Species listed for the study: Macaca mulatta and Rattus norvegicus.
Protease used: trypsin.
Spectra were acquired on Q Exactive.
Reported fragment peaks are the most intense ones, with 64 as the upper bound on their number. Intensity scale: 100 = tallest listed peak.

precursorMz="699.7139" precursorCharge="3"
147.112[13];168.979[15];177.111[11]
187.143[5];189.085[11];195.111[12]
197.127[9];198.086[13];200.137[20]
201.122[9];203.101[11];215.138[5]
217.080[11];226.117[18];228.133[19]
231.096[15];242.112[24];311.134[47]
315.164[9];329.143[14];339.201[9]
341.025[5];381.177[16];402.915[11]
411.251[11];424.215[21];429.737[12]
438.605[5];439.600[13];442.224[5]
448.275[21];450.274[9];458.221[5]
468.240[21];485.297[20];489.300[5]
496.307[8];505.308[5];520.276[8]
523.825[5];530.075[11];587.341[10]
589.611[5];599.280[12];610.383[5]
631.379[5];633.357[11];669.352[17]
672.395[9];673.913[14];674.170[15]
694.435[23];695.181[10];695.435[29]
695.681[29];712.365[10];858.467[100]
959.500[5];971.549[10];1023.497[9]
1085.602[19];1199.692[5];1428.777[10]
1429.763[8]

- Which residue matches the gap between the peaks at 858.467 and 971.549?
  The residue matching the gap of 113.082 is leucine or isoleucine (L/I), residue mass 113.084.

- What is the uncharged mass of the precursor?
  First m/z − 1.00728, then × 3: 2096.120 Da.

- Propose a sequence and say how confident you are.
  [+42.0106]-AQSINITELNLPQLEMLK
Confidence in the match: 0.99

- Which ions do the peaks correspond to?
  147.11 [y1] | 242.11 [b2] | 311.13 [b3-H2O] | 315.16 [int(SIN)] | 329.14 [b3] | 339.20 [int(LPQ)] | 424.22 [b4-H2O] | 429.74 [y7++] | 442.22 [b4] | 458.22 [int(NITE)] | 468.24 [int(PQLE)] | 520.28 [y4] | 599.28 [int(PQLEM)] | 633.36 [y5] | 669.35 [b6] | 712.37 [int(PQLEML)] | 858.47 [y7] | 971.55 [y8] | 1085.60 [y9] | 1428.78 [y12]